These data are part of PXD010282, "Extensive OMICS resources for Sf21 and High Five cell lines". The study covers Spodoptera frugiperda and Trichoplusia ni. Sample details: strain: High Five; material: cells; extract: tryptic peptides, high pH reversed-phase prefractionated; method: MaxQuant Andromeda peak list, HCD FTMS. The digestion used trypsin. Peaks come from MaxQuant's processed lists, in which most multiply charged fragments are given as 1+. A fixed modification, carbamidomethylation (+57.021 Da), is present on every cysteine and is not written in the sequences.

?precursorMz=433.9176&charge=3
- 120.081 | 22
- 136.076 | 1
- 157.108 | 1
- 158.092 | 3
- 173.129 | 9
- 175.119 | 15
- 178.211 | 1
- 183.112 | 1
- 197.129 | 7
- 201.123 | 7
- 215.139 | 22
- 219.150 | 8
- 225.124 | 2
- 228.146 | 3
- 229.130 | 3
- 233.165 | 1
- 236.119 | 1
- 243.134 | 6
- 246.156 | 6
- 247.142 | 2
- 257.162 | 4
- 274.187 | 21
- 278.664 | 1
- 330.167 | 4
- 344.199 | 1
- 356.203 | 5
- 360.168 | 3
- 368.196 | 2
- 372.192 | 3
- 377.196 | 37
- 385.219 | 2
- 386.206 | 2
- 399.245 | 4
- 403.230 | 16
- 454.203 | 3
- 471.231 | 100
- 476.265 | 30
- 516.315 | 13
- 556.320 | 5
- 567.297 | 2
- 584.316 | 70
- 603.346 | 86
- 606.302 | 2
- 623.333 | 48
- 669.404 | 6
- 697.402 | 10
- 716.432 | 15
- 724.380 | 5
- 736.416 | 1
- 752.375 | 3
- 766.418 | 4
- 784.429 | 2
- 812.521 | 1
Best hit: RAQDLISLEVR
Certainty: very high, 99%
Chemical formula: C55H98N18O18
Calculated mass: 1298.7306 Da
Mass error: +0.2 ppm
Backbone bonds with an ion: 9 of 10
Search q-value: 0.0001
Measured neutral mass: 1298.731 Da
Marked peaks:
- y1-H2O, 157.108
- y1-NH3, 158.092
- internal IS-CO, 173.129
- y1, 175.119
- internal IS-H2O, 183.112
- internal IS, 201.123
- internal LE-CO, 215.139
- internal LE-H2O, 225.124
- b2, 228.146
- b4++, 236.119
- internal LE, 243.134
- y2-NH3, 257.162
- y2, 274.187
- internal SLE, 330.167
- b3, 356.203
- y3-H2O, 385.219
- y3-NH3, 386.206
- y3, 403.230
- b4-NH3, 454.203
- b4, 471.231
- y4, 516.315
- a5, 556.320
- b5, 584.316
- y5, 603.346
- a6, 669.404
- b6, 697.402
- y6, 716.432
- b7-H2O, 766.418
- b7, 784.429